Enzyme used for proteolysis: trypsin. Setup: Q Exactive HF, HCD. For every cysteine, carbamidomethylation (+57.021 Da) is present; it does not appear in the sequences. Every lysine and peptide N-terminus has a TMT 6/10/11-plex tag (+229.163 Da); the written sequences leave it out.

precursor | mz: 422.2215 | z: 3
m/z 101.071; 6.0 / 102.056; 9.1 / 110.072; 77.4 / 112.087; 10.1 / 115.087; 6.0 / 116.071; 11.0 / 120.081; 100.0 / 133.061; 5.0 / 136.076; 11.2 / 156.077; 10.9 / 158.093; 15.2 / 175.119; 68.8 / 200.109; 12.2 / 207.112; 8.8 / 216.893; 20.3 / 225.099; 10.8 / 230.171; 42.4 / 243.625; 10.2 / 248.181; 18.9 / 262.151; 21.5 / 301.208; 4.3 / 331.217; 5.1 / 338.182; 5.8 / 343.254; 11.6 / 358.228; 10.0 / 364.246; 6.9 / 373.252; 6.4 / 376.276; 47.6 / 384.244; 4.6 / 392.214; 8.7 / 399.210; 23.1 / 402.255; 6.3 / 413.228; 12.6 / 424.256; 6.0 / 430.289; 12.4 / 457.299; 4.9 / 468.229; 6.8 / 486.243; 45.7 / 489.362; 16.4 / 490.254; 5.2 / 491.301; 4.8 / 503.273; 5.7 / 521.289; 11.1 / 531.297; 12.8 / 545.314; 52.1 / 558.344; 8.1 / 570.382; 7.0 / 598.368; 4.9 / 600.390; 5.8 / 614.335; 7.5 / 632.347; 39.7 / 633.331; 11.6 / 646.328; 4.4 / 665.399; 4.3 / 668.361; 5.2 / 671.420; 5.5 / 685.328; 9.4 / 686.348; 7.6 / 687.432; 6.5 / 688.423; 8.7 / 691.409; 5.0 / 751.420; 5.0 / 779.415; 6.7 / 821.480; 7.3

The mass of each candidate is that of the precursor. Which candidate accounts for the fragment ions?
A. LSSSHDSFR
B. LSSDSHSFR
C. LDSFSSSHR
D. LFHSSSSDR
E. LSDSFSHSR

E, namely LSDSFSHSR.

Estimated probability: 99%
What each peak is:
immonium F	120.08
immonium H	110.07
y1	175.12
b3	545.31
y4	486.24
cleaved tag	230.17
b4	632.35
y3	399.21
y2	262.15
y1-NH3	158.09
b2	430.29
y3++	200.11
b1	343.25
int SH	225.10
y4++	243.63
immonium R-NH3	112.09
b4-H2O	614.34
y4-H2O	468.23
b5	779.42
a5	751.42